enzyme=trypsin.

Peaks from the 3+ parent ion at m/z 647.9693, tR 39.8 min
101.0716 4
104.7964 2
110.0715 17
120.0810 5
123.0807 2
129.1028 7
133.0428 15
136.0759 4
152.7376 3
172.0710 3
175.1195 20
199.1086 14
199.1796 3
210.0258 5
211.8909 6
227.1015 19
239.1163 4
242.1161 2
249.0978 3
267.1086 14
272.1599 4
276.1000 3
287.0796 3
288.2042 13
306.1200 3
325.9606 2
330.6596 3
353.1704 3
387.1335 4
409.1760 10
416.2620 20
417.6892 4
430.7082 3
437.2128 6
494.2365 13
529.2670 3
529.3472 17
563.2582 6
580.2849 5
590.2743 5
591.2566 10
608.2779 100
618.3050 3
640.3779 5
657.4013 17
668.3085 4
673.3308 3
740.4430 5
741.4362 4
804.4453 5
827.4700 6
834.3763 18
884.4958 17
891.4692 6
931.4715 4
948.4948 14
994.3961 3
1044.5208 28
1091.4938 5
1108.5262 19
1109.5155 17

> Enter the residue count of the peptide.
It has 17 residues.

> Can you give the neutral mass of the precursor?
1940.886 Da, the result of (m/z minus 1.00728) times 3.

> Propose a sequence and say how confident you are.
HEGLGNPEC(+57.02)GSM(+15.99)QLQLR
Reliability: high, 99%

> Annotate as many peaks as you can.
101.07 Imm-Q
110.07 Imm-H
133.04 Imm-C(cam)
172.07 GN internal
175.12 y1
199.11 PE-CO internal
227.10 PE internal
239.12 a2
249.10 b2-H2O
267.11 b2
276.10 M(+15.99)Q internal
288.20 y2
306.12 b3-H2O
353.17 b7++
387.13 PEC(+57.02) internal
409.18 b8-NH3++
416.26 y3
417.69 b8++
437.21 b4
494.24 b5
529.35 y4
580.28 a6
590.27 b6-H2O
591.26 b6-NH3
608.28 b6
640.38 y5-NH3
657.40 y5
740.44 y6-CH4SO
804.45 y6
827.47 y7-CH4SO
834.38 b8
884.50 y8-CH4SO
891.47 y7
931.47 y8-NH3
948.49 y8
994.40 b9
1044.52 y9-CH4SO
1091.49 y9-NH3
1108.53 y9

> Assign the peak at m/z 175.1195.
Peak at m/z 175.1195, assigned y1: the last residue (R), charge 1+.

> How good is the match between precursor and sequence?
The calculated m/z is 647.9684, so the error is +1.4 ppm.